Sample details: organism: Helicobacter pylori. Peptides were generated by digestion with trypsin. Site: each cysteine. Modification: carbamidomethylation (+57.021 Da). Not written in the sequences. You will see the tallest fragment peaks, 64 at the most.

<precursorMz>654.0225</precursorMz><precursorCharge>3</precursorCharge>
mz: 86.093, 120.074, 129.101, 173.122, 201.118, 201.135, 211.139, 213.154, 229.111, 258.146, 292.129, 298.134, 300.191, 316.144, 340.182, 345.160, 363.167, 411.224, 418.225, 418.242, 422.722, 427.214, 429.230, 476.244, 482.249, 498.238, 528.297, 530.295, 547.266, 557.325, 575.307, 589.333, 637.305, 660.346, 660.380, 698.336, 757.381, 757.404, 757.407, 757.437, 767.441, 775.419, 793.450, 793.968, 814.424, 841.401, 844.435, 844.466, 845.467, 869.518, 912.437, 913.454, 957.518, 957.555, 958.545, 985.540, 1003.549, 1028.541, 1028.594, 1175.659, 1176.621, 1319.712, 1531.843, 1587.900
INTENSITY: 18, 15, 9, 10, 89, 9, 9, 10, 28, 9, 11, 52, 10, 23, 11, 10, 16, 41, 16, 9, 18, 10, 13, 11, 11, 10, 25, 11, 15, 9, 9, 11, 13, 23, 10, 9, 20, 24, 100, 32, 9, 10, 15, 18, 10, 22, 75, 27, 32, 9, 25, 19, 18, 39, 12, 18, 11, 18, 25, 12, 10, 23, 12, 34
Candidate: DLSIVLGSFAISPIEAAEK (very strong)
PTMs: none; Chemical formula: C89H146N20O29; Calculated mass: 1959.0565 Da; Bond coverage: 10 of 18; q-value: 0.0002; Precursor neutral mass: 1959.046 Da
What each peak is: y7 = 757.407, a2 = 201.118, y8 = 844.435, b3-H2O = 298.134, b4-H2O = 411.224, b5 = 528.297, y6 = 660.346, b3 = 316.144, imm L/I = 86.093, y8++ = 422.722, y9 = 957.518, b10-H2O = 985.540, y10 = 1028.541, y4 = 418.225, y5 = 547.266, b4 = 429.230, y15 = 1531.843, int(PIE) = 340.182, int(GSF) = 292.129, b10 = 1003.549, int(SIV) = 300.191, int(SPIE) = 427.214, b8-H2O = 767.441, y2-H2O = 258.146, y1-H2O = 129.101